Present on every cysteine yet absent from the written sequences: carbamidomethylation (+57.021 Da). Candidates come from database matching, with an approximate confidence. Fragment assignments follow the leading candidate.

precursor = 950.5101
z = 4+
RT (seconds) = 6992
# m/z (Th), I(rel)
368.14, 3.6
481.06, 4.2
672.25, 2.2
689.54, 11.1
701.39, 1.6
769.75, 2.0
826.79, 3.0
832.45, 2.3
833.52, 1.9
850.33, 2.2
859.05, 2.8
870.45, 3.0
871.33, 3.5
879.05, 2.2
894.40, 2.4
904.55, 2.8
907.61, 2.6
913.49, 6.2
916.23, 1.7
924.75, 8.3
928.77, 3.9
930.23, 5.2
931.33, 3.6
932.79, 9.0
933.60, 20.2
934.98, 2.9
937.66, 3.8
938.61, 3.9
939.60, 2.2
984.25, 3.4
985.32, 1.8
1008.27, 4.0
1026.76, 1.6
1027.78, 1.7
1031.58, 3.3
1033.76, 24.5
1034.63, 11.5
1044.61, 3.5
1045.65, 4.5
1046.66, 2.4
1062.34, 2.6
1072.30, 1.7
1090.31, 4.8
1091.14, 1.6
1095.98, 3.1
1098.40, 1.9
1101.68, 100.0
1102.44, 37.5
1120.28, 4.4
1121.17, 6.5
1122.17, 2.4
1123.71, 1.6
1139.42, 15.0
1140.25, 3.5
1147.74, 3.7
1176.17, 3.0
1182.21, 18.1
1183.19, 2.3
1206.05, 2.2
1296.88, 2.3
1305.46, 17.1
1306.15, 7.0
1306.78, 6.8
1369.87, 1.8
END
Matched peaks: no assignments
Leading candidate: no confident match

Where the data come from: The sample is from Rattus norvegicus. Conditions of this sample: strain: A10 (ATCC CRL-1476); material: aortic vascular smooth muscle cells; medium: high glucose DMEM with 10% fetal bovine serum; treatment: rabbit serum control pull-down; extract: immunoprecipitate eluate. Protease for the digest: trypsin. The measurements used LTQ Orbitrap Elite as the mass spectrometer and CID for fragmentation. Fragments were measured at unit resolution, so match them within 0.5 m/z.